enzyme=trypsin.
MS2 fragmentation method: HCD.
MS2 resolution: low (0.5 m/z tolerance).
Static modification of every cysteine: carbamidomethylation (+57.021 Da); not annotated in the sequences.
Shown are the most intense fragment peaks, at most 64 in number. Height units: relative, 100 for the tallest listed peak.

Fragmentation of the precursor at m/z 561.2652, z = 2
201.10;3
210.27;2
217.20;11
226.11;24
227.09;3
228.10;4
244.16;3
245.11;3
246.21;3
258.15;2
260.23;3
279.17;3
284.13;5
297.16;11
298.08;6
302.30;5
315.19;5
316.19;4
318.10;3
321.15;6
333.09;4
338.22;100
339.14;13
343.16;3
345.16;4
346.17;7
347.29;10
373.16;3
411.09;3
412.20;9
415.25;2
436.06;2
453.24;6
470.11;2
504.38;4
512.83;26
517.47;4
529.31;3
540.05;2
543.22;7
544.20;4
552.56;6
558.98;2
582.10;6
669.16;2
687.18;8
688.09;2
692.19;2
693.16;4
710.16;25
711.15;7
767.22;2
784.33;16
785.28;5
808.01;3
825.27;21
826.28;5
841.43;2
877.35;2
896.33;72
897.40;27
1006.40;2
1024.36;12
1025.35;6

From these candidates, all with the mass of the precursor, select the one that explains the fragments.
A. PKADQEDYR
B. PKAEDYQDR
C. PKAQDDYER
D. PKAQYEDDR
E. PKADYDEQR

Candidate A: PKADQEDYR. For the b and y ions, the match counts are 14 for A, 6 for B, 8 for C, 6 for D and 8 for E.

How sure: very strong
Labelled peaks:
mz,ion
338.22,y2+
453.24,y3+
710.16,y5+
825.27,y6+
896.33,y7+
1024.36,y8+
512.83,y8++
226.11,b2+
297.16,b3+
412.20,b4+
784.33,b7+
321.15,y2-NH3+
692.19,y5-H2O+
1006.40,y8-H2O+
279.17,b3-H2O+
767.22,b7-NH3+
711.15,y5+ M+1
785.28,b7+ M+1
826.28,y6+ M+1
897.40,y7+ M+1
1025.35,y8+ M+1